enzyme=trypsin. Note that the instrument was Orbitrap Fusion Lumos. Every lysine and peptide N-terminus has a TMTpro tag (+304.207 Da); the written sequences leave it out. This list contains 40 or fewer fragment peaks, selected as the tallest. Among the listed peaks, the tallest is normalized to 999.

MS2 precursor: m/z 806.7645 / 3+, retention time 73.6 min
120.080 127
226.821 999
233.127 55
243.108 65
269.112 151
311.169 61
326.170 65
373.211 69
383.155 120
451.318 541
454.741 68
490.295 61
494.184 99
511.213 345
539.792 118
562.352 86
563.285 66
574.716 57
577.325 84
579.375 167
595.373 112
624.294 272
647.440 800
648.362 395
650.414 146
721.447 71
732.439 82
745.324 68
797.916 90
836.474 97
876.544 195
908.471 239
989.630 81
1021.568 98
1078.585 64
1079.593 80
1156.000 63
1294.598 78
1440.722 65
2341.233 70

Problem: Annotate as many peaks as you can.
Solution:
451.32 y1 +K
579.38 y2 +Q
650.41 y3 +A
721.45 y4 +A
836.47 y5 +D
490.30 b2 +NA
577.33 b3 +S
648.36 b4 +A
908.47 b6 +PY
1021.57 b7 +I
1078.59 b8 +G
562.35 y2-NH3
120.08 imm F
1079.59 b8 isotope

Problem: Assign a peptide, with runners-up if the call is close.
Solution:
- NASAPYIGFEEVDAAQK (confident)

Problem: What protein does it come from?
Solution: Cell wall surface anchor family protein (Bd3266, Q6MIA1), residues 1361 to 1377.

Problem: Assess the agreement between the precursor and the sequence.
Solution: m/z (calc) = 806.7647; error = -0.3 ppm.

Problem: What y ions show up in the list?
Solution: y1, y2, y3, y4 and y5.

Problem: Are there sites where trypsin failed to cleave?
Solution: No missed sites.